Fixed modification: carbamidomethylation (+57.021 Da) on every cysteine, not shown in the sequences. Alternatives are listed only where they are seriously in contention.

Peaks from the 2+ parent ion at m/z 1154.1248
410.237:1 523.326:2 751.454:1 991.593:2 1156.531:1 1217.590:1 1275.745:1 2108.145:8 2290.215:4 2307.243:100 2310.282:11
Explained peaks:
mz,ion
410.237,b4
523.326,b5
991.593,b9
1217.590,y10
1275.745,b12
2108.145,y18
2307.243,precursor
Potential peptides:
- AQPLINLQLVNASLYEHVER [0.90]
Modifications: none | Molecular formula: C103H167N29O31 | Precursor mass error: -1.4 ppm | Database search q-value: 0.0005 | Source protein: Pleckstrin homology domain-containing family M member 1 (Plekhm1, Q7TSI1) | Position in protein: 913-932 | Organism: Mus musculus

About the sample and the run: Origin (species): Mus musculus. The study examines the role of Lima1 in mouse embryos and pluripotent stem cells, including its control by the naive pluripotency circuit and its function in membrane blebbing and mitochondrial energetics. This proteomics dataset identifies potential Lima1 interactors by proximity-dependent biotinylation followed by enrichment of biotinylated peptides. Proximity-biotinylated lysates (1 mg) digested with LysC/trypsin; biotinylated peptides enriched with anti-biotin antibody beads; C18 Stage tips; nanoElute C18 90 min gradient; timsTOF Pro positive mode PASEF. The digest was prepared with trypsin. Mass spectrometer: timsTOF Pro. These are deconvoluted peaks, so an ion of higher charge, the precursor included, can appear at its 1+ m/z.